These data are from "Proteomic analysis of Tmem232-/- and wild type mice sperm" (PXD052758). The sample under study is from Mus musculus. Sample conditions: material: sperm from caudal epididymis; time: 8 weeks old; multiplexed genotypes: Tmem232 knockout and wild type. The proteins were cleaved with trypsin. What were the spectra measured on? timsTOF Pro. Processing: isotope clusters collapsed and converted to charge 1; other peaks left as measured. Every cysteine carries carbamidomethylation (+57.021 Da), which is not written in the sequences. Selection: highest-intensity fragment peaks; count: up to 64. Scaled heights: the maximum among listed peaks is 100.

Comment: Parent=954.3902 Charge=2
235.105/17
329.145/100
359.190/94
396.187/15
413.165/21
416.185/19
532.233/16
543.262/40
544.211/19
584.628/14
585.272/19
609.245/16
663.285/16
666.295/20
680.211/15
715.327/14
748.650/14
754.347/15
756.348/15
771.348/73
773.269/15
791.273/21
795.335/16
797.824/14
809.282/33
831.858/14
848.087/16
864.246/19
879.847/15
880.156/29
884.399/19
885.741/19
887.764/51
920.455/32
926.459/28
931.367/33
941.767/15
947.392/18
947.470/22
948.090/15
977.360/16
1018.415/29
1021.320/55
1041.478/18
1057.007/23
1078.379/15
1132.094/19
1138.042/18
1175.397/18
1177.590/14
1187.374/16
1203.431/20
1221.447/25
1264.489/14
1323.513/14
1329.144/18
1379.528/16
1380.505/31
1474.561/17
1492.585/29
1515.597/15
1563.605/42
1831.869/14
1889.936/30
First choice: SVATPEGECSMDDLSFY
Reliability: 99%
Elemental formula: C80H118N18O32S2
Theoretical neutral mass: 1906.7601 Da
Error: +3.0 ppm
Bond coverage: 8 of 16
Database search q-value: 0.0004
Neutral mass: 1906.766 Da
Specificity: one end was not made by the enzyme
Order taken from the database: S1-T4, P5-E8, M11-D12, F16-Y17
Peak labels: {"329.15": "y2", "359.19": "b4", "413.17": "int. PEGE", "416.19": "y3", "771.35": "b8", "931.37": "b9", "1018.42": "b10", "1264.49": "b12", "1379.53": "b13", "1474.56": "b14-H2O", "1492.59": "b14"}